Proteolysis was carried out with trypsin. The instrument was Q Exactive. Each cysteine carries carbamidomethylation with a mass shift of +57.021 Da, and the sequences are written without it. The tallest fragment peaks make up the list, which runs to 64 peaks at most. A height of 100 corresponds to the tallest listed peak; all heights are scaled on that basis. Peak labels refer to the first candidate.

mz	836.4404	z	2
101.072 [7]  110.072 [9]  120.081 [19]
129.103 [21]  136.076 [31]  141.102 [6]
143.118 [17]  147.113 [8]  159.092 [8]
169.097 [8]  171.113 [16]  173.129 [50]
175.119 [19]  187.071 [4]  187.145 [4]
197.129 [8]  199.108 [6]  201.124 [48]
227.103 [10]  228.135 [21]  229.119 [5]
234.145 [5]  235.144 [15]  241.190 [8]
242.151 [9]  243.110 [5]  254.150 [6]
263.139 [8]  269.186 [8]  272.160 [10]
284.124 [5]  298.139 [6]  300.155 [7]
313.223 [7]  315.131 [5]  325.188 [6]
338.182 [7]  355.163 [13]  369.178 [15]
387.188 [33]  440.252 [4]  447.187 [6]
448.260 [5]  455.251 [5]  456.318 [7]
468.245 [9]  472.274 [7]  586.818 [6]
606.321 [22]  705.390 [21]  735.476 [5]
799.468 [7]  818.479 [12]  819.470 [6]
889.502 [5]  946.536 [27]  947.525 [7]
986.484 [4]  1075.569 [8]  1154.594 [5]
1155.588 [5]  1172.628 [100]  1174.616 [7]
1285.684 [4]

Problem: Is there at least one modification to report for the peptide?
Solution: Negative.

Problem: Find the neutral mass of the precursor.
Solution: Subtract 1.00728 from the m/z and multiply the result by 2: 1670.866 Da.

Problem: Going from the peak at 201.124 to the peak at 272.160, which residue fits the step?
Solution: The step is 71.036; alanine (A) has residue mass 71.037 and matches it.

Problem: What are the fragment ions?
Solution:
m/z 175.119: y1 +R
m/z 606.321: y6
m/z 705.390: y7 +V
m/z 818.479: y8 +I
m/z 889.502: y9 +A
m/z 946.536: y10 +G
m/z 1075.569: y11 +E
m/z 1172.628: y12 +P
m/z 586.818: y12^2+
m/z 201.124: b2 +SL
m/z 272.160: b3 +A
m/z 387.188: b4 +D
m/z 254.150: b3-H2O
m/z 369.178: b4-H2O
m/z 173.129: a2
m/z 187.071: internal AD
m/z 199.108: internal PE-CO
m/z 227.103: internal PE
m/z 229.119: internal DL
m/z 242.151: internal GAI
m/z 284.124: internal PEG
m/z 300.155: internal LAD
m/z 355.163: internal PEGA
m/z 468.245: internal PEGAI

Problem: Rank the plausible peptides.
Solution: SLADLPEGAIVGTSSVR (fairly confident)